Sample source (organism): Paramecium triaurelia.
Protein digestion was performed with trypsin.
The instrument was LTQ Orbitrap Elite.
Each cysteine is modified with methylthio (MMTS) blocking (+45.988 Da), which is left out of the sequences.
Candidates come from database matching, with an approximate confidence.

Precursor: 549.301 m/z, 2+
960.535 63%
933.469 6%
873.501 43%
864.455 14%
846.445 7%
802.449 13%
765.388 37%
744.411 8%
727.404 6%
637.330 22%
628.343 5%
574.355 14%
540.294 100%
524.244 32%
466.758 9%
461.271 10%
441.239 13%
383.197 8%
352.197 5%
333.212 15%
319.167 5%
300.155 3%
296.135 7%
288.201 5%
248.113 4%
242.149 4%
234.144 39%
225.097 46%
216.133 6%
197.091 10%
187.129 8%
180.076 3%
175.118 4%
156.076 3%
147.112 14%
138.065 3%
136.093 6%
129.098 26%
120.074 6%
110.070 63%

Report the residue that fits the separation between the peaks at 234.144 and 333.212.
The gap is 99.068, which matches valine (V), residue mass 99.068.

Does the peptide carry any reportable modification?
None to report.

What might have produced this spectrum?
{"HSALDIQVSK": "99%"}

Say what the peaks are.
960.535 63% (y9)
933.469 6% (b9-H2O)
873.501 43% (y8)
864.455 14% (b8)
846.445 7% (b8-H2O)
802.449 13% (none)
765.388 37% (b7)
744.411 8% (none)
727.404 6% (none)
637.330 22% (b6)
628.343 5% (none)
574.355 14% (y5)
540.294 100% (prec-H2O²⁺)
524.244 32% (b5)
466.758 9% (none)
461.271 10% (y4)
441.239 13% (none)
383.197 8% (b7²⁺)
352.197 5% (none)
333.212 15% (y3)
319.167 5% (b6²⁺)
300.155 3% (internal ALD)
296.135 7% (b3)
288.201 5% (none)
248.113 4% (none)
242.149 4% (internal IQ)
234.144 39% (y2)
225.097 46% (b2)
216.133 6% (y2-H2O)
197.091 10% (none)
187.129 8% (none)
180.076 3% (none)
175.118 4% (none)
156.076 3% (none)
147.112 14% (y1)
138.065 3% (none)
136.093 6% (none)
129.098 26% (none)
120.074 6% (none)
110.070 63% (Imm-H)

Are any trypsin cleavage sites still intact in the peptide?
There are none.